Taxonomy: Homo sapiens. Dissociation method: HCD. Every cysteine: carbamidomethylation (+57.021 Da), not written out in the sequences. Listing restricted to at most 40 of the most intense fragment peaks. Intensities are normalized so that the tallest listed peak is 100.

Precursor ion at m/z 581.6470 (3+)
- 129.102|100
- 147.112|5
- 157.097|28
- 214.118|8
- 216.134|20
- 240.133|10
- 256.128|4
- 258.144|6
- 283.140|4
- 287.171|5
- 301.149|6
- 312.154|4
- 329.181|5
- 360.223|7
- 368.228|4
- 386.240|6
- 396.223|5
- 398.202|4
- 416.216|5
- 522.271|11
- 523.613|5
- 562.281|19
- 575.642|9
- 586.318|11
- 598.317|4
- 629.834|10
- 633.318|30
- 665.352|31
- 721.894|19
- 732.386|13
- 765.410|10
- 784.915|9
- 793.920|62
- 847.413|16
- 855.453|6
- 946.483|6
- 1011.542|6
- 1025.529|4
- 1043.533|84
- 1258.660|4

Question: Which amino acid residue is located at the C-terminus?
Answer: Lysine [K].

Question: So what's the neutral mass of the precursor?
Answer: From (m/z − 1.00728) × 3 we get 1741.919 Da.

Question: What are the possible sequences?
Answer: GVGSLASKPVDVASDNVK, 99%

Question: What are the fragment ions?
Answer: 129.10 -> a2 | 147.11 -> y1 | 157.10 -> b2 | 214.12 -> b3 | 216.13 -> int(SK) | 240.13 -> int(GSL-H2O) | 258.14 -> int(GSL) | 283.14 -> b4-H2O | 287.17 -> int(ASK) | 301.15 -> b4 | 312.15 -> int(PVD) | 329.18 -> int(GSLA) | 360.22 -> y3 | 396.22 -> b5-H2O | 522.27 -> y10++ | 562.28 -> y5 | 575.64 -> precursor-H2O+++ | 586.32 -> y11++ | 629.83 -> y12++ | 633.32 -> y6 | 665.35 -> y13++ | 721.89 -> y14++ | 732.39 -> y7 | 765.41 -> y15++ | 784.92 -> y16-H2O++ | 793.92 -> y16++ | 847.41 -> y8 | 946.48 -> y9 | 1011.54 -> b11 | 1025.53 -> y10-H2O | 1043.53 -> y10 | 1258.66 -> y12

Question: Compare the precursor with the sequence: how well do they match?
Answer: Taking 581.6476 as the calculated m/z, the error equals -1.1 ppm.